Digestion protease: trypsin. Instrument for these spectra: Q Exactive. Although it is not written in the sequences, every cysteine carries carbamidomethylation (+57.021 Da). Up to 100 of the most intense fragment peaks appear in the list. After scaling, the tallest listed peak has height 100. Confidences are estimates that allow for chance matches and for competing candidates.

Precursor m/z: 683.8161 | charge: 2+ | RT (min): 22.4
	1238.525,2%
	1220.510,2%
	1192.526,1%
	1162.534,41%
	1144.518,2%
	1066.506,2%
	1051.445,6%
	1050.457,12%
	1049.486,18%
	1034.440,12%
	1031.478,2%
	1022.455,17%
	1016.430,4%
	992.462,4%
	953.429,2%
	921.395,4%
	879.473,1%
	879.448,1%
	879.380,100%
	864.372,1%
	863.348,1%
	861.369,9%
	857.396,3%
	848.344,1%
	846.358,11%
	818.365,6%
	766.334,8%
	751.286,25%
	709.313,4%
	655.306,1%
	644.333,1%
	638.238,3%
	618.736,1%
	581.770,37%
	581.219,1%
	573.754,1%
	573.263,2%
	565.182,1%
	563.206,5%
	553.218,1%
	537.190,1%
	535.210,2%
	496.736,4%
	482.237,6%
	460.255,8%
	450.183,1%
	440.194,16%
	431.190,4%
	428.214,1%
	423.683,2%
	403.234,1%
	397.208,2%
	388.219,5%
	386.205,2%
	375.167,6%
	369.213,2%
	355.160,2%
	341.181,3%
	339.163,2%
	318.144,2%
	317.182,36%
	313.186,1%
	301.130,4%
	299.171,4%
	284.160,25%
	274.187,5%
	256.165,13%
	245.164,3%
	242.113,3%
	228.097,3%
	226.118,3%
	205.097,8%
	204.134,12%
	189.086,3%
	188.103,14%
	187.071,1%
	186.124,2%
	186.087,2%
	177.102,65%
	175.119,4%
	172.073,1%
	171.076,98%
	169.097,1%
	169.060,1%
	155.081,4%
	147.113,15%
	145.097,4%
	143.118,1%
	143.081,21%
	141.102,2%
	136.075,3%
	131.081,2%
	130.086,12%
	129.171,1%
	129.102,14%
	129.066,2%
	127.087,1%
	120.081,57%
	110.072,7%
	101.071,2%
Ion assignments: {"175.119": "y1 +R", "879.380": "y7", "440.194": "y7 2+", "992.462": "y8 +I", "496.736": "y8 2+", "1238.525": "y10 +MD", "375.167": "b3 +KMD", "766.334": "b6 +IMM(ox)", "1192.526": "b10", "861.369": "y7-H2O", "431.190": "y7-H2O 2+", "1220.510": "y10-H2O"}
Best candidate: KMDIMM(ox)AEPER 30%; KMDIM(ox)MAEPER 30%
Observed mass: 1365.618 Da